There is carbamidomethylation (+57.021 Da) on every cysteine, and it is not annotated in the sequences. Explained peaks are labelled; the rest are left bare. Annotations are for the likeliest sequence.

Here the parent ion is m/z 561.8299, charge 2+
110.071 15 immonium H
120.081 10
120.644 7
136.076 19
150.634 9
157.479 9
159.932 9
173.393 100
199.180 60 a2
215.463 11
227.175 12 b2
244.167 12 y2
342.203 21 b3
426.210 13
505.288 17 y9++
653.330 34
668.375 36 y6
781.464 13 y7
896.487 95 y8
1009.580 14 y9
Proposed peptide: LLDISSHLPK - 99%
Modifications: none
Formula: C51H87N13O15
Precursor error: +0.7 ppm
Share of listed intensity explained: 57%
Bonds covered: 5 of 9
From protein: Uncharacterized protein (FEAC_16910, A0A0D8FTZ5)
Position in protein: 9-18
Precursor neutral mass: 1121.645 Da

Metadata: Taxon: Ferrimicrobium acidiphilum DSM 19497. Proteins were cut into peptides with trypsin. MS/MS on Orbitrap Fusion, fragmentation by HCD.